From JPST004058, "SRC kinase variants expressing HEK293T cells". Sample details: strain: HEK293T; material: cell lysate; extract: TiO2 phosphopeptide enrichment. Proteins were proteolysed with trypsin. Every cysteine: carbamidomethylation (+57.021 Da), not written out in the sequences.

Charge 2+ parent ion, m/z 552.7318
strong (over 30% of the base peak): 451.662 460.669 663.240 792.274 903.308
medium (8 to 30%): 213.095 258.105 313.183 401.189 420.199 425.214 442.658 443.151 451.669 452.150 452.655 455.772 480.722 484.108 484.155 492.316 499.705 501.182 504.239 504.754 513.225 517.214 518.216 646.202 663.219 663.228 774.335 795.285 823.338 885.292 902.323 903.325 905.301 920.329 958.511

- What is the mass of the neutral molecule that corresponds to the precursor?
  First m/z − 1.00728, then × 2: 1103.449 Da.

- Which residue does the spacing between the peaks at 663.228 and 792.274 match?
  The gap amounts to 129.046; the matching residue is glutamate (E) at residue mass 129.043.

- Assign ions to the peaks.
  420.199 = y3 +MNR, 663.228 = y4 +Y(ph), 792.274 = y5 +E, 920.329 = y6 +Q, 460.669 = y6++, 517.214 = y7++ +L, 313.183 = b3 +ALQ, 646.202 = y4-NH3, 902.323 = y6-H2O, 903.308 = y6-NH3, 451.662 = y6-H2O++, 452.150 = y6-NH3++, 258.105 = internal QE

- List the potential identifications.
  ALQEY(ph)MNR
Assignment confidence: 99%

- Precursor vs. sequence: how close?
  By calculation the m/z is 552.7308, which means an error of +1.8 ppm.

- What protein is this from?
  Centrosomal protein CCDC61 (CCDC61, Q9Y6R9), residues 500 to 507.

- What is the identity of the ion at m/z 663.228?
  It is y4 at m/z 663.228: the last 4 residues (YMNR), charge 1+.

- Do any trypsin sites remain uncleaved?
  There are none.